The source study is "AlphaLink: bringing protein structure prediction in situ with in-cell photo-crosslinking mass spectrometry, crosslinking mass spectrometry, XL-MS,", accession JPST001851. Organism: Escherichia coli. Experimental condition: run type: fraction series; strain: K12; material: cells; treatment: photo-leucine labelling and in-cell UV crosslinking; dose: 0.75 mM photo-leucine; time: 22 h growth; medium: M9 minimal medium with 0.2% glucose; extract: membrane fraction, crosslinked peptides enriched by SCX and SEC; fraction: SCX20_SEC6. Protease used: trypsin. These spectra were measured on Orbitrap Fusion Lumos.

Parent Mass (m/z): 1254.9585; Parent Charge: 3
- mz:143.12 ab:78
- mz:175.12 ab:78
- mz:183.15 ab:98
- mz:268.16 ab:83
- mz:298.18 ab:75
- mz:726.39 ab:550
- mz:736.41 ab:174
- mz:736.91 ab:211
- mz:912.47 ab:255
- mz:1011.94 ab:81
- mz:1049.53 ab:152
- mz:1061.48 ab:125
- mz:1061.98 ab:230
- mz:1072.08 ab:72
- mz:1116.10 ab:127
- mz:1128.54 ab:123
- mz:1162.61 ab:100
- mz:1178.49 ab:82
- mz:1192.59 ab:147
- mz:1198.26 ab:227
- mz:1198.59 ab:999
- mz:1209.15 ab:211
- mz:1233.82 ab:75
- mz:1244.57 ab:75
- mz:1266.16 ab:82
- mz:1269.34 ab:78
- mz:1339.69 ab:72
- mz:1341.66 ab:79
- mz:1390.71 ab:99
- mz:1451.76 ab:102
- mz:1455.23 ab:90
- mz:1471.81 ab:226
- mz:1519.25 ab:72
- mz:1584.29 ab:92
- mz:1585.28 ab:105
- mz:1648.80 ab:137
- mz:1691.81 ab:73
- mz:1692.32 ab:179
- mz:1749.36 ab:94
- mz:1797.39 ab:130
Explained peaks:
175.12	y1
726.39	y7
912.47	y8
1049.53	y9
1162.61	y10
1471.81	y13
736.41	y13++
1072.08	y19++
1266.16	y22++
1339.69	y23++
1691.81	y29++
1198.26	y31+++
268.16	b3
1519.25	b26++
143.12	a2
298.18	internal-PLS
736.91	y13++ iso1
1692.32	y29++ iso1
Rank 1: GIPLSEEEETFDWSHGHLQVPLVIHWPGTPAQR
Estimated probability: 90%
Alternative assignments: none in contention
PTMs: none
Chemical formula: C172H252N46O50
Calculated monoisotopic mass: 3761.8590 Da
Precursor mass error: -1.4 ppm
Cleavages seen: 12 of 32
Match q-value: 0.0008
Precursor neutral mass: 3761.854 Da
Order taken from the database: G1-I2, S5-T10, D12-S14, H15-V20, P21-V23, P27-Q32